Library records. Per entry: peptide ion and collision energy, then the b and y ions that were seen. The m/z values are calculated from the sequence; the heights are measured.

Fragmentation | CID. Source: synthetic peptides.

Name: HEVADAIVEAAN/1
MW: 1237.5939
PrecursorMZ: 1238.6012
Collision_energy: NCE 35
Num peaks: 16
366.177 1 b3+
437.214 1 b4+
503.246 1 y5+
552.241 5 b5+
616.330 1 y6+
623.278 6 b6+
687.367 1 y7+
736.362 24 b7+
802.394 1 y8+
835.431 26 b8+
873.431 1 y9+
964.473 34 b9+
972.500 1 y10+
1035.510 60 b10+
1101.542 1 y11+
1106.548 100 b11+

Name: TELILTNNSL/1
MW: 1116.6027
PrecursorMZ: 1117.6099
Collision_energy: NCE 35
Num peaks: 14
333.177 1 y3+
344.182 5 b3+
447.220 3 y4+
457.266 14 b4+
548.267 49 y5+
570.350 20 b5+
661.352 69 y6+
671.397 30 b6+
774.436 26 y7+
785.440 19 b7+
887.520 30 y8+
899.483 40 b8+
986.515 100 b9+
1016.562 1 y9+

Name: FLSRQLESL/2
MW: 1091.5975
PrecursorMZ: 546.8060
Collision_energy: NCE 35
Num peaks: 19
219.134 46 y2+
261.160 16 b2+
348.177 11 y3+
348.192 11 b3+
373.214 2 y6++
373.221 2 b6++
416.730 3 y7++
437.743 15 b7++
461.261 4 y4+
481.259 71 b8++
504.293 6 b4+
589.319 3 y5+
632.352 9 b5+
745.420 46 y6+
745.436 46 b6+
832.452 55 y7+
874.478 100 b7+
945.536 2 y8+
961.510 12 b8+

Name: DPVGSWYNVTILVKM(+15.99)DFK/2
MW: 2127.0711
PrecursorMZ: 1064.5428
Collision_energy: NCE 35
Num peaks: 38
312.155 1 b3+
409.208 2 y3+
456.209 3 b5+
556.244 5 y4+
605.349 1 y10++
642.288 5 b6+
662.371 1 y11++
684.339 15 y5+
743.902 3 y12++
783.407 9 y6+
786.925 2 b14++
805.352 7 b7+
836.942 4 y13++
860.442 2 b15++
880.458 7 y14++
896.491 16 y7+
908.969 21 y15++
917.956 8 b16++
958.503 14 y16++
991.490 12 b17++
1007.029 100 y17++
1009.575 10 y8+
1018.463 17 b9+
1110.623 14 y9+
1119.510 3 b10+
1209.691 5 y10+
1232.595 8 b11+
1323.734 10 y11+
1345.679 6 b12+
1444.747 10 b13+
1486.797 14 y12+
1572.842 2 b14+
1672.877 6 y13+
1719.877 3 b15+
1759.909 2 y14+
1816.930 3 y15+
1834.904 11 b16+
1981.973 1 b17+